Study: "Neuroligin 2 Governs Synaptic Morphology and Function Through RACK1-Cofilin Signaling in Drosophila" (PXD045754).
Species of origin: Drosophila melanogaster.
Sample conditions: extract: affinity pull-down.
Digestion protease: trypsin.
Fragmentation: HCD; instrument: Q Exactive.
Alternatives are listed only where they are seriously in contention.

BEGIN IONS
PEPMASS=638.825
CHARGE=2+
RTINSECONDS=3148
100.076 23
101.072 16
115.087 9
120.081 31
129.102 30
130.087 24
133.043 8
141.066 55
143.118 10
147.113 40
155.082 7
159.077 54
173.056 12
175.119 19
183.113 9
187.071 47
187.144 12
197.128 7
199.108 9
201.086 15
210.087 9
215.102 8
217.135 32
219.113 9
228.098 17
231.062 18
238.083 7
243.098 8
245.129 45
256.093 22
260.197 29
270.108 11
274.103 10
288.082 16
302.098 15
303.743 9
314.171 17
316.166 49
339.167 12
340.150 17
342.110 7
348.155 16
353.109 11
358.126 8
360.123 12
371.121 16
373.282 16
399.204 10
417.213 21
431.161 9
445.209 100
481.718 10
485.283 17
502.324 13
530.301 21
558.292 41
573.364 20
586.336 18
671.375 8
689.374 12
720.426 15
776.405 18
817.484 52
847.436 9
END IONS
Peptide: ADDGTPFAEILK
Probability: 99%
Mods: none; Elemental formula: C57H89N13O20; Monoisotopic mass: 1275.6347 Da; Intensity explained: 52%; Bond coverage: 9 of 11; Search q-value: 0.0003; Neutral mass: 1275.635 Da; Order not shown by the fragments: A1-D2, G4-T5
Matched peaks: F immonium at 120.081, y1-H2O at 129.102, y1-NH3 at 130.087, y1 at 147.113, a2 at 159.077, b2 at 187.071, y2 at 260.197, a3 at 274.103, DDG internal at 288.082, b3 at 302.098, AEI internal at 314.171, PFA internal at 316.166, FAE internal at 348.155, y3 at 373.282, TPFA internal at 417.213, PFAE internal at 445.209, y4 at 502.324, PFAEI internal at 558.292, y5 at 573.364, PFAEIL internal at 671.375, y6 at 720.426, y7 at 817.484